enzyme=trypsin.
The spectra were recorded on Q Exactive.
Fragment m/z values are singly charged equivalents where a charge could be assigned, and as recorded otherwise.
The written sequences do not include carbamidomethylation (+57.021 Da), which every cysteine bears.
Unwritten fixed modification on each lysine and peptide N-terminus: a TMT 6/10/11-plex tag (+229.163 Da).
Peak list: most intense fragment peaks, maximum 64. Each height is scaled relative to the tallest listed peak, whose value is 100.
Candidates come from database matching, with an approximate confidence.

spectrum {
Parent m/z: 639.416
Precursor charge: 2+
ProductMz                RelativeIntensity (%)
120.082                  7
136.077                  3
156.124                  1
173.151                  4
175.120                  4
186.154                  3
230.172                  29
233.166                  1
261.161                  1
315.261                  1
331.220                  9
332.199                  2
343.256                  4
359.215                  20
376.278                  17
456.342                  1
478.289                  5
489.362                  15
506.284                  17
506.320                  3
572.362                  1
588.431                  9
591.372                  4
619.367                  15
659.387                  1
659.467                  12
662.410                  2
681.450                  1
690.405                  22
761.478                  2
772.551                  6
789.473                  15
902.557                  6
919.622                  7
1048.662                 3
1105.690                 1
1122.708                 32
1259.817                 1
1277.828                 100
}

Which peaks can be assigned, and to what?
y1+ 376.28, y2+ 489.36, y3+ 588.43, y4+ 659.47, y5+ 772.55, y6+ 919.62, b1+ 359.22, b2+ 506.28, b3+ 619.37, b4+ 690.41, b5+ 789.47, b6+ 902.56, a1+ 331.22, a2+ 478.29, a3+ 591.37, a4+ 662.41, a5+ 761.48, parent+ 1277.83, int(FL-CO) 233.17, int(FL) 261.16, int(FLA) 332.20, Imm-F 120.08, tag ion 230.17

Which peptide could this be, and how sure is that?
EFLAVLK
Confidence: 99%
Other candidates: none in contention

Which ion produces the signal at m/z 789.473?
The ion b5+ gives the peak at m/z 789.473; it corresponds to the first 5 residues (EFLAV), charge 1+.